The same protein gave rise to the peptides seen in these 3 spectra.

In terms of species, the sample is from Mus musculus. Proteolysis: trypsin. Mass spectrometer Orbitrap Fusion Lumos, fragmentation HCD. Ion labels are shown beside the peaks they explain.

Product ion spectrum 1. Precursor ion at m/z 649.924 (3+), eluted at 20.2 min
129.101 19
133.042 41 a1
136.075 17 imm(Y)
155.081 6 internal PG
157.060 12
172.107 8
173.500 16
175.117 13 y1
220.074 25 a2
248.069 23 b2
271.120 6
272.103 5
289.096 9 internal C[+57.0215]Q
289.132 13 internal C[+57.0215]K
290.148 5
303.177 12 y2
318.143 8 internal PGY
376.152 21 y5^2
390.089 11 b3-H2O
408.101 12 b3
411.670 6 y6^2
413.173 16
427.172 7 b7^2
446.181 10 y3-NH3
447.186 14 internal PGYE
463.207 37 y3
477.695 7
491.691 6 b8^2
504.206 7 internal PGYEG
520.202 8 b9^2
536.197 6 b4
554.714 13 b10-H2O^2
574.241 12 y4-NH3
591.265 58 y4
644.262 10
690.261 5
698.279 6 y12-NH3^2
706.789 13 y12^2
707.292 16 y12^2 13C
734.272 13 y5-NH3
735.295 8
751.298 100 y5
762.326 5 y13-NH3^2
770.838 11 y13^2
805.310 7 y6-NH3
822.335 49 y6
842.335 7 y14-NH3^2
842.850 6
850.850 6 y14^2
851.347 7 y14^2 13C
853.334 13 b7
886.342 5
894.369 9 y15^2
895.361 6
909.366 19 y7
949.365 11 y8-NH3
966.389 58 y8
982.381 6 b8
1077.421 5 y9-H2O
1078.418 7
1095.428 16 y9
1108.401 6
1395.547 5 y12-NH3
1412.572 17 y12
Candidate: C[+57.0215]SC[+57.0215]KPGYEGSAC[+57.0215]QC[+57.0215]QR - confident, 99%

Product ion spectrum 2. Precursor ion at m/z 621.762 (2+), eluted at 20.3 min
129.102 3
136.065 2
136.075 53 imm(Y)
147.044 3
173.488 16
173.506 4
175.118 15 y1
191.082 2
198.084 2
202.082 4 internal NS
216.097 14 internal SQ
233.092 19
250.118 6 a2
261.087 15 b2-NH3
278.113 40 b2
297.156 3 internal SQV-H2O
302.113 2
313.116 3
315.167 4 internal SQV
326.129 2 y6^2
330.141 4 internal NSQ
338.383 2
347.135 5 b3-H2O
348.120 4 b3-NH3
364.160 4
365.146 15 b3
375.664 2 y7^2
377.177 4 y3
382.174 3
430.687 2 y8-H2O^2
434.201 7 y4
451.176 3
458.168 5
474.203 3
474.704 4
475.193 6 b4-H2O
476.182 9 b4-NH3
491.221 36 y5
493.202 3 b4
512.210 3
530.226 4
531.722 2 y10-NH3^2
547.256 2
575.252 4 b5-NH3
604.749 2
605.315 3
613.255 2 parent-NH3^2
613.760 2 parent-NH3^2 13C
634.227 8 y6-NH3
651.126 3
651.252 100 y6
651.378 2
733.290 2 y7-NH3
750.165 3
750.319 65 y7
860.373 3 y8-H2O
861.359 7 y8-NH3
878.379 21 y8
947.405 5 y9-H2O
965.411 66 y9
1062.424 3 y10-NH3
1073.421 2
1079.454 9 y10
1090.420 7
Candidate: YNSQVC[+57.0215]GGSDR - confident, 99%

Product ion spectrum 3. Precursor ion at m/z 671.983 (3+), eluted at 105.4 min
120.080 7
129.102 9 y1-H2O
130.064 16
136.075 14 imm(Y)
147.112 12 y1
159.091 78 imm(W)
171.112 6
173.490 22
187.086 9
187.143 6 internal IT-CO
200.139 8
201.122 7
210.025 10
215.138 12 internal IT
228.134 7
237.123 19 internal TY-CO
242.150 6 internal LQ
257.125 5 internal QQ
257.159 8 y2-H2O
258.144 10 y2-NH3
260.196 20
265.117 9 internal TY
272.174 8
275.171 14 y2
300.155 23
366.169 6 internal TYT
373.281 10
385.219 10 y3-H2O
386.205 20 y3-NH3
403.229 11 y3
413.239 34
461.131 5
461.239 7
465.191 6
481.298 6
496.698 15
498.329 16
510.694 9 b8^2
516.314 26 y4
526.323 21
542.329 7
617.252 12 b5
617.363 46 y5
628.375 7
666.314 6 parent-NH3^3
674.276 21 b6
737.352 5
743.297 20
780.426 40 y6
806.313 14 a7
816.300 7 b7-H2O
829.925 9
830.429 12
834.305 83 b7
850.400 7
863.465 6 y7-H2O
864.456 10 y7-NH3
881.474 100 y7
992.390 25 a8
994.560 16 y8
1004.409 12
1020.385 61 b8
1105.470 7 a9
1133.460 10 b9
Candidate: ERDSEGC[+57.0215]WITYTLQQK - confident, 99%

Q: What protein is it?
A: Integrin beta-2 (Itgb2, P11835).

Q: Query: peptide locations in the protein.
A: YNSQVCGGSDR (545-555), CSCKPGYEGSACQCQR (563-578), ERDSEGCWITYTLQQK (666-681).

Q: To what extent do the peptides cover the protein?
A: They account for 43 of the protein's 771 residues (6%).